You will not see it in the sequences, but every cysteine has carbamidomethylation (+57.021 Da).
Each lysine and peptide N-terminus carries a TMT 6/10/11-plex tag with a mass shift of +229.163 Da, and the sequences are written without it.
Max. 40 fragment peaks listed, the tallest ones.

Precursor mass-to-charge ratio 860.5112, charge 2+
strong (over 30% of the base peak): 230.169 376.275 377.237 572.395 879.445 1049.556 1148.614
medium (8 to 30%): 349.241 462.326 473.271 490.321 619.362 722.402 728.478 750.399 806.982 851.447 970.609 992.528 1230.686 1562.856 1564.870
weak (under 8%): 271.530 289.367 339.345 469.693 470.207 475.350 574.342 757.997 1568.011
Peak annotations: 230.169 intact tag | 349.241 a1 | 376.275 y1 | 377.237 b1 | 462.326 a2 | 490.321 b2 | 572.395 y3 | 619.362 b3 | 728.478 y5 | 750.399 b4 | 851.447 a5 | 879.445 b5 | 970.609 y7 | 992.528 b6 | 1049.556 b7 | 1148.614 b8 | 1230.686 y9
Assignment: FIEMELGVPVK
ID confidence: confident, 99%
Modified residues: only the fixed ones | Formula: C75[13C]8H136N14[15N]2O20S | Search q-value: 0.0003 | From protein: Adenylosuccinate synthetase isozyme 2 (ADSS2, Q5ZJL5) | Protein positions: 426-436

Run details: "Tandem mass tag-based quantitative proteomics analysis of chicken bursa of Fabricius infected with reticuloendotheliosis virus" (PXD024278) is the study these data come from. Taxon: Gallus gallus. Experimental condition: strain: specific-pathogen-free chicken; material: bursa of Fabricius; fraction: 5. The peptides come from proteins digested with trypsin. The instrument was Q Exactive Plus, and the fragmentation method was HCD.